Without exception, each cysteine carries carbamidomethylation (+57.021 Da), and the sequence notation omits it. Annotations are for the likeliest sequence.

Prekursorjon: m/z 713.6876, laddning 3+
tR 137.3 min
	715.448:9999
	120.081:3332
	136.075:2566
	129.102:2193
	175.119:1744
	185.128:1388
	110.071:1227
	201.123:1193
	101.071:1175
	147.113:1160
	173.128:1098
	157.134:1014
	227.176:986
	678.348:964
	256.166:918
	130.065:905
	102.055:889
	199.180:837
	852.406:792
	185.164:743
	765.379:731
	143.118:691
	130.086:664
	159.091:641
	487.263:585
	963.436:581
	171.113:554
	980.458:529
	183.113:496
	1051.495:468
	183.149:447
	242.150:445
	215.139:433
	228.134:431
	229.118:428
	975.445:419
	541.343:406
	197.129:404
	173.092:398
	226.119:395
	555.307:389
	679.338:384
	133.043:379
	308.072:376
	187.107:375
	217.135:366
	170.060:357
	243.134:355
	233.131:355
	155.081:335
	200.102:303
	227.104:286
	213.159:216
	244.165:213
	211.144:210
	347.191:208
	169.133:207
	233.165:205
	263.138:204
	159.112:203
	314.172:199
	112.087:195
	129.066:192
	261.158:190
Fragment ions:
mz,ion
147.113,y1 +K
347.191,y3 +AE
678.348,y6 +PSF
765.379,y7 +S
852.406,y8 +S
980.458,y9 +Q
1051.495,y10 +A
185.128,b2 +IA
256.166,b3 +A
555.307,b6 +VEA
975.445,b9 +LCM[Oxidation]
129.102,y1-H2O
130.086,y1-NH3
963.436,y9-NH3
157.134,a2
242.150,internal AAV
314.172,internal EAL
101.071,immonium Q
102.055,immonium E
120.081,immonium F
133.043,immonium C(cam)
Assignment: IAAVEALCM[Oxidation]LAQSSPSFAEK, probability 99%
Molecular formula: C92H151N23O31S2; Calculated mass: 2138.0388 Da; Mass error: +1.0 ppm; Matched intensity: 36%; Backbone bonds with an ion: 11 of 19; Protein match: Integrator complex subunit 4 (INTS4, Q96HW7); Residues: 392-411; Taxon: Homo sapiens; Order taken from the database: I1-A2, V4-A6, L7-M9, P15-F17, A18-E19

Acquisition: Derived from Homo sapiens. The sample: strain: primary erythroid progenitor (CFU-E) cells; material: whole cell lysate; clinical group: healthy donor; treatment: unstimulated, growth factor deprived; method: label-free LC-MS/MS, Q Exactive. Protein cleavage by trypsin. Which fragmentation method? HCD.